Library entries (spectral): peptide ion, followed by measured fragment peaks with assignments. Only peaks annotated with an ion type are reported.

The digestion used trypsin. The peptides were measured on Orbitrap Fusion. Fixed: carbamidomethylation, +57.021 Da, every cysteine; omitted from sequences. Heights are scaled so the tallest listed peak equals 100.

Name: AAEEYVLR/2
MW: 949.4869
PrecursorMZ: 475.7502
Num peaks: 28
136.076 25 Imm-Y
143.081 48 b2
158.091 4 y1-NH3
173.092 14 AE-CO internal
175.119 40 y1
201.087 17 AE internal
231.097 9 EE-CO internal
235.144 7 YV-CO internal
241.082 8 EE-H2O internal
259.092 13 EE internal
263.139 5 YV internal
271.176 13 y2-NH3
272.124 10 b3
288.203 43 y2
293.113 4 EY internal
330.129 5 AEE internal
370.244 5 y3-NH3
387.271 34 y3
392.181 3 EYV internal
404.145 9 EEY-H2O internal
422.156 7 EEY internal
533.309 4 y4-NH3
550.334 88 y4
661.367 12 y5-H2O
679.377 90 y5
790.409 22 y6-H2O
808.420 100 y6
879.458 20 y7
Estimated probability: 99%

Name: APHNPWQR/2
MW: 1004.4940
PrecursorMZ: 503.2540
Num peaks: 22
141.102 9 a2
158.092 3 y1-NH3
169.097 4 b2
175.119 16 y1
224.113 4 HN-CO internal
235.118 16 PH internal
252.109 34 HN internal
286.150 4 y2-NH3
288.145 17 b3-H2O
303.177 3 y2
306.156 6 b3
349.162 9 PHN internal
398.180 3 NPW internal
419.209 29 y6^2
420.199 5 b4
467.736 14 y7^2
489.257 5 y3
569.285 6 y4-NH3
586.310 100 y4
683.325 10 y5-NH3
700.353 64 y5
837.411 28 y6
Estimated probability: 99%

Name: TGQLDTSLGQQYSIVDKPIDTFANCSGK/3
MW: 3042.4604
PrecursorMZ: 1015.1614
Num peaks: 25
129.102 22 y1-H2O
159.076 15 b2
186.087 15 GQ internal
244.129 11 DK internal
287.135 100 b3
291.166 12 y3
372.224 8 a4
400.218 17 b4
451.197 14 y4
497.235 9 b5-H2O
515.245 15 b5
565.239 24 y5
636.276 22 y6
669.330 15 y12^2
783.346 12 y7
884.393 30 y8
999.421 18 y9
1209.557 75 y11
1265.119 17 y23^2
1322.630 16 y24^2
1337.651 16 y12
1379.170 8 y25^2
1452.674 12 y13
1551.743 11 y14
1552.746 13 y14 M+1
Estimated probability: 99%

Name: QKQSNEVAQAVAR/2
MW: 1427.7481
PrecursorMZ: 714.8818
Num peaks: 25
175.119 29 y1
216.098 8 QS internal
239.150 97 b2-H2O
240.134 52 b2-NH3
246.156 24 y2
257.160 16 b2
345.225 13 y3
367.208 7 b3-H2O
368.192 13 b3-NH3
385.219 21 b3
416.260 27 y4
455.225 10 b4-NH3
544.322 24 y5
615.357 81 y6
650.851 17 y12^2
705.876 69 p-H2O^2
825.459 7 y8-H2O
843.469 34 y8
957.509 30 y9
1027.524 8 y10-NH3
1044.544 100 y10
1154.587 10 y11-H2O
1155.581 33 y11-NH3
1172.601 79 y11
1173.604 99 y11 M+1
Estimated probability: 99%

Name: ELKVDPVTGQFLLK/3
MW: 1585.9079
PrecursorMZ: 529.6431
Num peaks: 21
129.102 20 y1-H2O
147.113 12 y1
197.128 13 PV internal
201.123 9 VT internal
215.139 11 a2
260.197 14 y2
287.135 14 TGQ internal
332.686 10 b6-H2O^2
333.155 12 GQF internal
373.281 10 y3
434.203 13 TGQF internal
440.251 11 KVDP internal
452.286 17 b4-H2O
520.349 18 y4
567.313 51 b5-H2O
585.325 29 b5
664.366 27 b12^2
682.377 44 b6
705.429 35 y6
763.435 10 b7-H2O
806.477 100 y7
Estimated probability: 99%